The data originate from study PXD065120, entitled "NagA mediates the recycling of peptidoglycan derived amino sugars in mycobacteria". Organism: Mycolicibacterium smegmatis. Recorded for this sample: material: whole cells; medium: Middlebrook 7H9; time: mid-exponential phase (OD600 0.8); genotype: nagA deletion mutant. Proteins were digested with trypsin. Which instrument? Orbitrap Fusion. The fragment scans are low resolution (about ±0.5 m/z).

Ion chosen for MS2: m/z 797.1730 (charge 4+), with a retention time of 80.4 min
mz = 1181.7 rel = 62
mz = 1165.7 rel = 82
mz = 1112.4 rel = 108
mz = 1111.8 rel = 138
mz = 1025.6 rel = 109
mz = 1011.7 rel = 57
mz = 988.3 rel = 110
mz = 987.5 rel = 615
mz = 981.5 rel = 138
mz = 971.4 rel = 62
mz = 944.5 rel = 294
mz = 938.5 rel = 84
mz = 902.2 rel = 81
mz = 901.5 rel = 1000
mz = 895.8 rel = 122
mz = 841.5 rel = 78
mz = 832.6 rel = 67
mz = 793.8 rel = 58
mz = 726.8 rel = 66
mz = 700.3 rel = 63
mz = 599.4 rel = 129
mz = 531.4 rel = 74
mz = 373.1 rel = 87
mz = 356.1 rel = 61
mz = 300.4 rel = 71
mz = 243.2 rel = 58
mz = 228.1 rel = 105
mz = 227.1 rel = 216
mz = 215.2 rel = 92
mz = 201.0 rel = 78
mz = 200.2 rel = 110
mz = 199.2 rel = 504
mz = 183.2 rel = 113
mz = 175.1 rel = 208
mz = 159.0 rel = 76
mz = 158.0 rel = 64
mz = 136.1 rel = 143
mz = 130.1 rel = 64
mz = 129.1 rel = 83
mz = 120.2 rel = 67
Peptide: LLEEPILRPGSWIGGDRDGNPNVTPEVVR
Reliability: 99%
Mods: none
Calculated mass: 3184.6629 Da
Precursor error: -0.0 ppm
Share of listed intensity explained: 68%
Bonds covered: 12 of 28
Organism: Mycolicibacterium smegmatis
Precursor neutral mass: 3184.663 Da
Peak assignments:
mz,ion
158.0,y1-NH3
159.0,immonium W
175.1,y1
199.2,a2
227.1,b2
300.4,y5(2+)
373.1,y3
531.4,b9(2+)
599.4,y5
700.3,y6
726.8,y13(2+)
832.6,y16-H2O(2+)
841.5,y16(2+)
901.5,y25(3+)
944.5,y26(3+)
987.5,y27(3+)
1025.6,y19-H2O(2+)
1111.8,y21(2+)
1181.7,y11